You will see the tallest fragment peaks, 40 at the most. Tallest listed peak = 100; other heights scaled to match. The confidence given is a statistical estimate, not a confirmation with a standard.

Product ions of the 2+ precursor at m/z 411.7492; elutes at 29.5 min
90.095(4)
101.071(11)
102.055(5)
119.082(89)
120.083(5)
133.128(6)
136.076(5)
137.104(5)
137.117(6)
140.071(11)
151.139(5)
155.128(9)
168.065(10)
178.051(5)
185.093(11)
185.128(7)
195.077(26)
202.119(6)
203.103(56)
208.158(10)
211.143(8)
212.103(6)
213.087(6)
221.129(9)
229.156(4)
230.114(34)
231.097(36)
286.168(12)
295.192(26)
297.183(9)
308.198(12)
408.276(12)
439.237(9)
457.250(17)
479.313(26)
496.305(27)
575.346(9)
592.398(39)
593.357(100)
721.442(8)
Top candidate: TEIALSGK[+4.0251]
Reliability: 99%
Modifications: a SILAC label on K8
Share of listed intensity explained: 34%
Backbone bonds with an ion: 7 of 7
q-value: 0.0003
Observed mass: 821.484 Da
Ion assignments:
90.095(4) (none)
101.071(11) (none)
102.055(5) (immonium E)
119.082(89) (none)
120.083(5) (none)
133.128(6) (y(1)-H2O+)
136.076(5) (none)
137.104(5) (none)
137.117(6) (none)
140.071(11) (none)
151.139(5) (y(1)+)
155.128(9) (none)
168.065(10) (none)
178.051(5) (none)
185.093(11) (none)
185.128(7) (none)
195.077(26) (none)
202.119(6) (none)
203.103(56) (a(2)+)
208.158(10) (y(2)+)
211.143(8) (none)
212.103(6) (none)
213.087(6) (b(2)-H2O+)
221.129(9) (none)
229.156(4) (none)
230.114(34) (none)
231.097(36) (b(2)+)
286.168(12) (none)
295.192(26) (y(3)+)
297.183(9) (none)
308.198(12) (none)
408.276(12) (y(4)+)
439.237(9) (none)
457.250(17) (none)
479.313(26) (y(5)+)
496.305(27) (none)
575.346(9) (none)
592.398(39) (y(6)+)
593.357(100) (none)
721.442(8) (y(7)+)

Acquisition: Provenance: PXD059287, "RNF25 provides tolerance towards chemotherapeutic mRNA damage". Origin (species): Homo sapiens. Sample conditions: strain: HAP1; material: cells; dose: 5 µM; time: 4 hours; extract: diGly (ubiquitin remnant) peptide enrichment. Digest: trypsin. Acquisition: HCD on Q Exactive Plus.